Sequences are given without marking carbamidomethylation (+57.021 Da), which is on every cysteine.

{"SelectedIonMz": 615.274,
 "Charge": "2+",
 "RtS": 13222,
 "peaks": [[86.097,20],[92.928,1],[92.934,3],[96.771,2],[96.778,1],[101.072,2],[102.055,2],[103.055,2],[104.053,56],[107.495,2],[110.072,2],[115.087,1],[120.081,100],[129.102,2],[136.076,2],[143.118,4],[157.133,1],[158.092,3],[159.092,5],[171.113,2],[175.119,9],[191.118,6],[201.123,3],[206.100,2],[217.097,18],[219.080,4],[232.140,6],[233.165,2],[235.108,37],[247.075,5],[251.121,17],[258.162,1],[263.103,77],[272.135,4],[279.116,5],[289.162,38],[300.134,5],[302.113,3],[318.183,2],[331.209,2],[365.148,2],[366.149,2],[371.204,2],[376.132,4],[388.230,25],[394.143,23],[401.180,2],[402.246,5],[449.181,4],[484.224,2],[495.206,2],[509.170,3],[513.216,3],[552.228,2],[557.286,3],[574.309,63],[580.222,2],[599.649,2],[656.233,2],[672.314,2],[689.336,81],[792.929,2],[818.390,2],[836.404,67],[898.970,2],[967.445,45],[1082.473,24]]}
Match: FDMFDWVGGR [near certain, 99%]
PTMs: none
Molecular formula: C57H76N14O15S
Calculated mass: 1228.5335 Da
Observed mass: 1228.533 Da
Peak identities: 104.053 is immonium M | 120.081 is immonium F | 158.092 is y1-17 | 159.092 is immonium W | 175.119 is y1 | 219.080 is internal DM-28 | 232.140 is y2 | 235.108 is a2 | 247.075 is internal DM | 251.121 is internal MF-28 | 263.103 is b2 | 272.135 is y3-17 | 279.116 is internal MF | 289.162 is y3 | 302.113 is internal DW | 366.149 is a3 | 371.204 is y4-17 | 376.132 is b3-18 | 388.230 is y4 | 394.143 is b3 | 401.180 is internal DWV | 449.181 is internal FDW | 484.224 is y8(2+) | 509.170 is internal DMFD | 557.286 is y5-17 | 574.309 is y5 | 580.222 is internal MFDW | 656.233 is b5 | 672.314 is y6-17 | 689.336 is y6 | 818.390 is y7-18 | 836.404 is y7 | 967.445 is y8 | 1082.473 is y9

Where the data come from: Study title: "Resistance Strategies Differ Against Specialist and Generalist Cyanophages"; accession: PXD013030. Conditions of this sample: organism: Synechococcus; treatment: cyanophage infection. Proteins were digested with trypsin. Note that the data were acquired on Q Exactive with HCD fragmentation.